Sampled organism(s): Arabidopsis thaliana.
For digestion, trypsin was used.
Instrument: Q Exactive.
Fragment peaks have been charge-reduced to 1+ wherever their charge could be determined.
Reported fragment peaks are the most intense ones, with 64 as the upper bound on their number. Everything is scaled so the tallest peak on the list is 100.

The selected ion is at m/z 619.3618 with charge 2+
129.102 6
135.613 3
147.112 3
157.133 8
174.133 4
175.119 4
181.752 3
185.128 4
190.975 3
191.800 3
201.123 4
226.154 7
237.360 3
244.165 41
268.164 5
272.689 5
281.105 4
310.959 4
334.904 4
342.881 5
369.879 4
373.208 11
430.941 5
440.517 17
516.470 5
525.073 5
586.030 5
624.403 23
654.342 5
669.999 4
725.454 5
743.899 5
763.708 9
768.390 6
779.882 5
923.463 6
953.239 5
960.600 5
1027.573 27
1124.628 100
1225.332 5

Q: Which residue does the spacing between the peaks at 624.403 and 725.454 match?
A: The residue mass of threonine (T) is 101.048, which matches the gap of 101.051.

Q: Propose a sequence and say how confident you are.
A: LPSSQTPGILPK
Reliability: confident, 99%

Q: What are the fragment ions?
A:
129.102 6 y1-H2O+
135.613 3 none
147.112 3 y1+
157.133 8 none
174.133 4 none
175.119 4 none
181.752 3 none
185.128 4 none
190.975 3 none
191.800 3 none
201.123 4 none
226.154 7 y2-H2O+
237.360 3 none
244.165 41 y2+
268.164 5 int. PGI
272.689 5 none
281.105 4 none
310.959 4 none
334.904 4 none
342.881 5 none
369.879 4 none
373.208 11 none
430.941 5 none
440.517 17 none
516.470 5 none
525.073 5 none
586.030 5 none
624.403 23 y6+
654.342 5 none
669.999 4 none
725.454 5 y7+
743.899 5 none
763.708 9 none
768.390 6 b8+
779.882 5 none
923.463 6 none
953.239 5 none
960.600 5 none
1027.573 27 y10+
1124.628 100 y11+
1225.332 5 none